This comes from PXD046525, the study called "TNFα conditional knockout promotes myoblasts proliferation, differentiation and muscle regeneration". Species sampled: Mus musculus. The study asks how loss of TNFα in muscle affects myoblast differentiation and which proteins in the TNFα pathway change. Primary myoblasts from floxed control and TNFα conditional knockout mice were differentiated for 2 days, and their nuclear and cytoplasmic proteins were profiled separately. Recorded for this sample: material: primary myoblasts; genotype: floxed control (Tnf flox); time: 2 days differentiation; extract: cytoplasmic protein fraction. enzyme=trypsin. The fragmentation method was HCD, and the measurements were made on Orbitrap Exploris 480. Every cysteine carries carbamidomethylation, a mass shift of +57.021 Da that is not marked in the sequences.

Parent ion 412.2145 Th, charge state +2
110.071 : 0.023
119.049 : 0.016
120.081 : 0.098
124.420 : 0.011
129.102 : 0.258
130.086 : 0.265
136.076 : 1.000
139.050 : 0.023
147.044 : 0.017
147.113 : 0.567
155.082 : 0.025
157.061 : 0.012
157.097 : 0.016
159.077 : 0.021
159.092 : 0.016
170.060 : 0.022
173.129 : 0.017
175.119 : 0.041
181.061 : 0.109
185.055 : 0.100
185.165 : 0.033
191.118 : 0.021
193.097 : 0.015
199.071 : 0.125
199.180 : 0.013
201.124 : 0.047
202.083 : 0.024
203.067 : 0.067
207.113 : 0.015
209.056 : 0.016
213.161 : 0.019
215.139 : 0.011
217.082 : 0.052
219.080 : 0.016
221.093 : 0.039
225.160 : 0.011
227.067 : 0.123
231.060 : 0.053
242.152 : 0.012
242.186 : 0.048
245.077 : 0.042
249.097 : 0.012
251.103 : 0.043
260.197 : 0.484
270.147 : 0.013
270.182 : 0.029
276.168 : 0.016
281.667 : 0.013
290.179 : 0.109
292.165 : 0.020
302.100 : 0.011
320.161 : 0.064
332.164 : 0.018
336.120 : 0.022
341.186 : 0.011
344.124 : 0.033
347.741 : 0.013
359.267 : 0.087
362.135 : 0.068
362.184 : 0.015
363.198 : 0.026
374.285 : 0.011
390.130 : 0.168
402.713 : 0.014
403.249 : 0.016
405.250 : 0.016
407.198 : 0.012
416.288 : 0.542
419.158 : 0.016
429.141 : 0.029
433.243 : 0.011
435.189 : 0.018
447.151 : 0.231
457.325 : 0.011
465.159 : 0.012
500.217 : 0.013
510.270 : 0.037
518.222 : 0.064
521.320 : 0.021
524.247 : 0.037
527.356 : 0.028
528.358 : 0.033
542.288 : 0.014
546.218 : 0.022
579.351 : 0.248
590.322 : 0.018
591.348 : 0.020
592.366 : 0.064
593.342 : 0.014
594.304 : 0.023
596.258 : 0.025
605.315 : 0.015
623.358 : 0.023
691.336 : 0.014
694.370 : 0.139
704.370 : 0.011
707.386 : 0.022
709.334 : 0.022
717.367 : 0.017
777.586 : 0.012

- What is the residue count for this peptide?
  7 residues.

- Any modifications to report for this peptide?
  Modifications to report: none.

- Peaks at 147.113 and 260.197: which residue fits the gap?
  Spacing 113.084 -> leucine or isoleucine (L/I), residue mass 113.084.

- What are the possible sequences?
  EDYGVIK (confidence 0.99)

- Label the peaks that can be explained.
  * 136.076 = Imm-Y
* 147.113 = y1+
* 416.288 = y4+
* 260.197 = y2+
* 130.086 = y1-NH3+
* 129.102 = y1-H2O+
* 579.351 = y5+
* 447.151 = b4-H2O+
* 390.130 = b3-H2O+
* 227.067 = b2-H2O+
* 290.179 = y5++
* 359.267 = y3+
* 320.161 = internal-YGV
* 217.082 = a2+
* 242.186 = y2-H2O+
* 245.077 = b2+
* 221.093 = internal-YG
* 185.165 = internal-VI-CO
* 270.182 = internal-GVI
* 336.120 = internal-DYG
* 546.218 = b5-H2O+
* 213.161 = internal-VI
* 435.189 = internal-DYGV
* 157.097 = internal-GV
* 193.097 = internal-YG-CO
* 281.667 = y5-NH3++
* 465.159 = b4+
* 433.243 = internal-YGVI

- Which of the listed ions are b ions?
  b2 and b4.